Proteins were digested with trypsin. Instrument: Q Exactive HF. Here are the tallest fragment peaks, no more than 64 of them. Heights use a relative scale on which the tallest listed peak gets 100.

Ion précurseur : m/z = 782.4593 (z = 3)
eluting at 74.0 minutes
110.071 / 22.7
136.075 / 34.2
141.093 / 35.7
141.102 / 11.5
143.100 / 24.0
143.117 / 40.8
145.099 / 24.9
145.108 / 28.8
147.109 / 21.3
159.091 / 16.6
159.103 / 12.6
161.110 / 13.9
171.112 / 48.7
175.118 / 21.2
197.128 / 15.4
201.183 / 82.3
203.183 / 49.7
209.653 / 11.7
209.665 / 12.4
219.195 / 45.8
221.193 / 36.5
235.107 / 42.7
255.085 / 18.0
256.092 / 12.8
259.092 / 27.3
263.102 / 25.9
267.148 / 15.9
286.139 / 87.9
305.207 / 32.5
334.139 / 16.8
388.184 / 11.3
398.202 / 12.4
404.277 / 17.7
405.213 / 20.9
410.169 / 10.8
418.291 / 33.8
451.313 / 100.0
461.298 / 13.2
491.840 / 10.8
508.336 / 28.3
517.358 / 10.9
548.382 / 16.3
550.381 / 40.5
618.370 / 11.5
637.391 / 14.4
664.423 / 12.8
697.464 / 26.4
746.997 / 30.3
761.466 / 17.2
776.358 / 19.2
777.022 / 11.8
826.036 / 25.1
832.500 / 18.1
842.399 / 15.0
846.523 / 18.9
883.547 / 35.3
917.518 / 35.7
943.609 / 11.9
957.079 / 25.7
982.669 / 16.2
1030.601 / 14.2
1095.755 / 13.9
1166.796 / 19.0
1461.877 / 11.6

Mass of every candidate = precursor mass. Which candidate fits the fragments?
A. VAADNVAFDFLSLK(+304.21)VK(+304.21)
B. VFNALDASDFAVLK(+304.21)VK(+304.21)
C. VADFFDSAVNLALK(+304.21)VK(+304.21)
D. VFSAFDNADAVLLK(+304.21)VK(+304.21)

The answer is C. Matched b and y ion counts: 7 for A, 6 for B, 15 for C and 7 for D.

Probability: 99%
Fragment annotation:
143.12  a2
171.11  b2
286.14  b3
305.21  intact tag
334.14  int. ADF
410.17  int. DFF
451.31  y1
491.84  y3^2
548.38  y4^2
550.38  y2
697.46  y7^2
747.00  y8^2
826.04  y10^2
883.55  y11^2
957.08  y12^2
982.67  y3
1030.60  y13^2
1095.76  y4
1166.80  y5